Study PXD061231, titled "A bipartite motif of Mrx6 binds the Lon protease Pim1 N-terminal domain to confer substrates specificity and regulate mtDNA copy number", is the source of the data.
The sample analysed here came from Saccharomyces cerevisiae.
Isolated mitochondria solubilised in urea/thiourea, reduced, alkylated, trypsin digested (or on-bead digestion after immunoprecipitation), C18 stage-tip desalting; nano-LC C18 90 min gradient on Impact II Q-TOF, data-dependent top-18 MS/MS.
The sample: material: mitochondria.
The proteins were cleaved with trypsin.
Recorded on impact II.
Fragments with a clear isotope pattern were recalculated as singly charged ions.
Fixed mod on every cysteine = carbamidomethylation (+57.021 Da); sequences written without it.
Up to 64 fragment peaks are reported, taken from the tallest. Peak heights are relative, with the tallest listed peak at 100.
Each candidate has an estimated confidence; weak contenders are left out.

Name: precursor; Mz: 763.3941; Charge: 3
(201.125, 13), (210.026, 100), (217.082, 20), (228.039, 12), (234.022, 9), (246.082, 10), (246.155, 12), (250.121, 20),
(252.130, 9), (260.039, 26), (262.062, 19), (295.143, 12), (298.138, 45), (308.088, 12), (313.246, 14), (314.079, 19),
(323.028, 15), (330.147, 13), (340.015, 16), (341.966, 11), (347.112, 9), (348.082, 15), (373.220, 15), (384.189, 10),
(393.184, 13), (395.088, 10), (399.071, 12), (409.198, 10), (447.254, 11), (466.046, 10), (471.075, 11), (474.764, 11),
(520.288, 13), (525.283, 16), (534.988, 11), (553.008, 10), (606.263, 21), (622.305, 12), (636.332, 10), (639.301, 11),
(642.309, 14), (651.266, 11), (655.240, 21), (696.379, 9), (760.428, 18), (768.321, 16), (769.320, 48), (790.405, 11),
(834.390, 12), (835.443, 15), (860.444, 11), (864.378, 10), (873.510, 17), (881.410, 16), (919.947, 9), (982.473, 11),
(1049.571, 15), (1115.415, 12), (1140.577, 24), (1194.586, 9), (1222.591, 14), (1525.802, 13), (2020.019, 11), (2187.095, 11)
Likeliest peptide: TNNNNNIIINNTLDSLMNKK
Assignment confidence: very likely, 90%
Not ruled out: -
Modifications: none
Elemental formula: C94H162N30O34S
Theoretical neutral mass: 2287.1590 Da
Bond coverage: 6 of 19
Precursor neutral mass: 2287.160 Da
Annotation: y4 at 520.288 | y7 at 835.443 | y8++ at 474.764 | y9 at 1049.571 | y9++ at 525.283 | y19 at 2187.095 | b3 at 330.147 | b6-NH3 at 655.240 | b7-NH3 at 768.321 | b8-NH3 at 881.410 | b11-NH3 at 1222.591